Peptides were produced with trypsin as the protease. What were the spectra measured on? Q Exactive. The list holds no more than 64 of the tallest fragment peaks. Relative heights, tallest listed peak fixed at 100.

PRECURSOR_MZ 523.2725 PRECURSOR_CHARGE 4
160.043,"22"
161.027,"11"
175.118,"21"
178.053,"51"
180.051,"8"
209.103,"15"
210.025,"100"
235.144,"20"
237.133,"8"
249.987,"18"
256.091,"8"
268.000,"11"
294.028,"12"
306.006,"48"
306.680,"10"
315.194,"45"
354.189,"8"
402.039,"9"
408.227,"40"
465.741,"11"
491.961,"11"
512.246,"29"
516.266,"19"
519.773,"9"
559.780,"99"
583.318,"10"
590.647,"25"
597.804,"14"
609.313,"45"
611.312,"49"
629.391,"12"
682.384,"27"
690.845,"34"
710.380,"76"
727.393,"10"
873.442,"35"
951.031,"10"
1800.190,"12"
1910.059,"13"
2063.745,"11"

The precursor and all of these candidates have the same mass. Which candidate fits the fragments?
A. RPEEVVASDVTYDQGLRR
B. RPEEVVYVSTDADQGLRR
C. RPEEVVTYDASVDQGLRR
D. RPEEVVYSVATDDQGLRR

It's B: RPEEVVYVSTDADQGLRR. b and y ions matched to peaks: 7 for A, 13 for B, 7 for C and 10 for D.

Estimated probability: 0.99
Fragment annotation:
175.12  y1
237.13  b2-NH3
306.68  y5-NH3++
315.19  y5++
408.23  y7++
465.74  y8++
512.25  b4
516.27  y9++
559.78  y10++
583.32  a5
609.31  y11++
611.31  b5
629.39  y5
682.38  a6
690.85  y12++
710.38  b6
727.39  y6-NH3
873.44  b7